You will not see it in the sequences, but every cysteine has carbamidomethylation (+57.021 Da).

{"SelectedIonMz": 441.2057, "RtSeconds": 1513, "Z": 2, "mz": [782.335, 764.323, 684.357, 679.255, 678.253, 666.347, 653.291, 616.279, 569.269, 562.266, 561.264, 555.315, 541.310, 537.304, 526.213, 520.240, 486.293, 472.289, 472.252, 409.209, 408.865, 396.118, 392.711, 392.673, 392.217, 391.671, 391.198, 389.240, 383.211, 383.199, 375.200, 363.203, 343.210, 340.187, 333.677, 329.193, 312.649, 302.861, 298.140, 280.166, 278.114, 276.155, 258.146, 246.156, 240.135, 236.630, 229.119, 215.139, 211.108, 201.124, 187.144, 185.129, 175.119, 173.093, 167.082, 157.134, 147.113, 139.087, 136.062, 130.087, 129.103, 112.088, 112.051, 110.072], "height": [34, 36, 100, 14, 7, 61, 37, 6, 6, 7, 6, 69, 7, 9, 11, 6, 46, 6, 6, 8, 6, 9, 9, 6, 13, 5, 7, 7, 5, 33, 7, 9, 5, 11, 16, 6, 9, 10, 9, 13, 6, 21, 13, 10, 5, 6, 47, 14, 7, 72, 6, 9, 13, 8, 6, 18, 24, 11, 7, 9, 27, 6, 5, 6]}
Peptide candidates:
- VES(ph)PLEK (very high, 99%)
Calculated monoisotopic mass: 880.3943 Da | Explained intensity: 57% | Source protein: Phospholipid phosphatase-related protein type 5 (PLPPR5, Q32ZL2) | Species: Homo sapiens | Precursor neutral mass: 880.397 Da | Order not shown by the fragments: none
Assigned peaks: y6-H3PO4 = 684.357; a2 = 201.124; y5-H3PO4 = 555.315; b2 = 229.119; y4 = 486.293; y5 = 653.291; y6-H2O = 764.323; y6 = 782.335; y1-H2O = 129.103; y1 = 147.113; y2 = 276.155; prec-H3PO4(2+) = 392.217; y2-H2O = 258.146; PLE internal = 340.187; b3-H3PO4 = 298.140; y1-NH3 = 130.087; b3 = 396.118; b2-H2O = 211.108; y3 = 389.240; y6(2+) = 391.671

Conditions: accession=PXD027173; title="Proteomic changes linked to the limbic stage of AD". Sample: Homo sapiens. Postmortem brain regions affected in the limbic stage of Alzheimer's disease (Braak III-IV) were compared with control brains by global proteomics, acetylation stoichiometry and phosphoproteomics. The regions are total hippocampus, CA1, entorhinal cortex and perirhinal cortex. Only 7 runs are deposited here, all from Alzheimer's disease tissue, mostly phosphoproteome runs. Recorded for this sample: material: brain tissue, entorhinal cortex; clinical group: Alzheimer's disease (Braak stage III-IV); extract: Fe(III)-IMAC phosphopeptide enrichment. Cleaved with trypsin. Note that the data were acquired on Q Exactive HF with HCD fragmentation.